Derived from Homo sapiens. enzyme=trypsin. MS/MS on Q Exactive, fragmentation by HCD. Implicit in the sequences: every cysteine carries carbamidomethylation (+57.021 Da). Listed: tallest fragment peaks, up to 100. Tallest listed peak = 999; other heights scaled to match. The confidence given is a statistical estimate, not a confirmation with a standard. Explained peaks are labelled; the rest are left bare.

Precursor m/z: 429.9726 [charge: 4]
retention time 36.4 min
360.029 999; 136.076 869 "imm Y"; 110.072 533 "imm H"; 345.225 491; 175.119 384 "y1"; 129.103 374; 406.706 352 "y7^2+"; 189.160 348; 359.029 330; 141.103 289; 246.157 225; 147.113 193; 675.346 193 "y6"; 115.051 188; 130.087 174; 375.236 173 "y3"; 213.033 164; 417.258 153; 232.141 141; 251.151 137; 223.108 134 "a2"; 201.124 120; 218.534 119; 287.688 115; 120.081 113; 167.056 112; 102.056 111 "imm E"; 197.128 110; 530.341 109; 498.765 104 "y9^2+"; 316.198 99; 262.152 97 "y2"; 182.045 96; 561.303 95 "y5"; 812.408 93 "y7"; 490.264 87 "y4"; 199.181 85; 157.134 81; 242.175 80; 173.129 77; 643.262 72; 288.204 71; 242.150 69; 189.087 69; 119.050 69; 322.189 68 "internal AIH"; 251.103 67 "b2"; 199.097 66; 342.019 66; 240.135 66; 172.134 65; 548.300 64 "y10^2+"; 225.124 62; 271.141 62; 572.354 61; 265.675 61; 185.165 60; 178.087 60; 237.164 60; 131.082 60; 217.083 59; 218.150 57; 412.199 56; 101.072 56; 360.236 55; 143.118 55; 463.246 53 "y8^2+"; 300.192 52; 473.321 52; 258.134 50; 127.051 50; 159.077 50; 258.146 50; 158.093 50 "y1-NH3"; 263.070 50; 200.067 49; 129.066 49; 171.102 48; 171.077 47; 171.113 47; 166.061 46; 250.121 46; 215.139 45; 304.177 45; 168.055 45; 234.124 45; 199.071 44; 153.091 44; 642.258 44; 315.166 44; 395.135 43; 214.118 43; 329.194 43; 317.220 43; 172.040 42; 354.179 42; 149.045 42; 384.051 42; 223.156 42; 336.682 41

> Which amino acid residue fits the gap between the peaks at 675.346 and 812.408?
The match is histidine (H): gap 137.062, residue mass 137.059.

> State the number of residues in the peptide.
Peptide length = 14 residues.

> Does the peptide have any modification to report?
Yes. To report: a diglycine remnant of ubiquitin on K4.

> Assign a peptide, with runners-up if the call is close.
YSEK[GG]VAIHNADLSR
Est. probability: 0.99

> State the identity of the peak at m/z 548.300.
m/z 548.300 corresponds to y10^2+, i.e. the last 10 residues (VAIHNADLSR), charge 2+.

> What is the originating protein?
Disks large homolog 5 (DLG5, Q8TDM6), residues 324 to 337.

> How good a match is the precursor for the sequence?
Error in ppm: +1.3 (calculated m/z 429.9721).